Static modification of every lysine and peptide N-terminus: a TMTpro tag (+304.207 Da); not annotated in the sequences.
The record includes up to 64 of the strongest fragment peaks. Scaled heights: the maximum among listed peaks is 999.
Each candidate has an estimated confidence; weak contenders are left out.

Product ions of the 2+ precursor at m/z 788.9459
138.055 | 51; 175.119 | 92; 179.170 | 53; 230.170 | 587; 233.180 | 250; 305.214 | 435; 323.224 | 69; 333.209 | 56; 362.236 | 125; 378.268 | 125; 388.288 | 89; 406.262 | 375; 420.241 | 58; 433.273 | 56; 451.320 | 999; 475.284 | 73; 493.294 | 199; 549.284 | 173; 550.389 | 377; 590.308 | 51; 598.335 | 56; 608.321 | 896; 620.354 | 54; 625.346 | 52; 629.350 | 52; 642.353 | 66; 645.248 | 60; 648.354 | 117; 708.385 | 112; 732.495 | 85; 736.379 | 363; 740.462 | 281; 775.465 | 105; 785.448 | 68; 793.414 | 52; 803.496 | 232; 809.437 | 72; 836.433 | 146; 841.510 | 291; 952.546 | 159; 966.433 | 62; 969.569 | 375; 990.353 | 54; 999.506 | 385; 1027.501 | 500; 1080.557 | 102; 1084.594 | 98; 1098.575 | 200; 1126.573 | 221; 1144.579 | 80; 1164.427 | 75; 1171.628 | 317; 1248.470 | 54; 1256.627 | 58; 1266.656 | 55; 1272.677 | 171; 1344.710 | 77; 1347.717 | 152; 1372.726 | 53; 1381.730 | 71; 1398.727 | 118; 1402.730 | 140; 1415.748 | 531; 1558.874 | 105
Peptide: TSDQTW[+3.9949]VK (confidence 0.90)
Modifications: oxidation to kynurenine on W6
Error: +1.2 ppm
What each peak is: cleaved tag 305.214; a(1) 378.268; b(1) 406.262; y(1) 451.320; b(2)-H2O 475.284; b(2) 493.294; y(2) 550.389; b(3)-H2O 590.308; b(3) 608.321; a(4) 708.385; b(4) 736.379; y(3) 740.462; y(4) 841.510; y(5)-NH3 952.546; y(5) 969.569; a(6) 999.506; b(6) 1027.501; y(6) 1084.594; a(7) 1098.575; b(7) 1126.573; y(7) 1171.628

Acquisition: The biological source of the sample is Mus musculus. Sample conditions: strain: C57BL/6J; genotype: wild type; mixed in run: ages 6, 15, 24 and 30 months. The protease here was trypsin. The measurements were made on Orbitrap Fusion Lumos.